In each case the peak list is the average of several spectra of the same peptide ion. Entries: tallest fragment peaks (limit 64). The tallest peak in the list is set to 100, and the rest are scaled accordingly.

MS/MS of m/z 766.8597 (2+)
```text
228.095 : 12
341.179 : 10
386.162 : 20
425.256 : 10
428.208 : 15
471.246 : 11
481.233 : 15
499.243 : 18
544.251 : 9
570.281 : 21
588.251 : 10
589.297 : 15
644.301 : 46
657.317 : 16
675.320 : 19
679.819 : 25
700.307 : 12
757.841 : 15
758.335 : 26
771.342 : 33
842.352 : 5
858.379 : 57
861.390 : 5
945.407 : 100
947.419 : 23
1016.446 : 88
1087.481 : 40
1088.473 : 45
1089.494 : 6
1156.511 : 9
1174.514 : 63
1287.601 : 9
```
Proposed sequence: SSALSAASSAC[Carbamidomethyl]DHIR [99%]
Modifications: carbamidomethylation on C11; Molecular formula: C60H101N21O24S; Bond coverage: 9 of 14; From protein: Malate dehydrogenase, cytoplasmic (Q08062); Location: 242-256; Protein's organism: Zea mays; Order taken from the database: S1-A3, C11-D12, H13-R15
Peak labels: 228.10 b(3)-H2O+, 341.18 b(4)-H2O+, 425.26 y(3)+, 428.21 b(5)-H2O+, 499.24 b(6)-H2O+, 544.25 y(10)++, 570.28 b(7)-H2O+, 644.30 y(12)++, 657.32 b(8)-H2O+, 675.32 b(8)+, 700.31 y(5)+, 757.84 parent-H2O++, 758.34 parent-NH3++, 771.34 y(6)+, 858.38 y(7)+, 945.41 y(8)+, 1016.45 y(9)+, 1087.48 y(10)+, 1088.47 y(10)+ isotope, 1156.51 y(11)-H2O+, 1174.51 y(11)+, 1287.60 y(12)+

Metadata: The sample derives from Zea mays. Fragmentation by CID.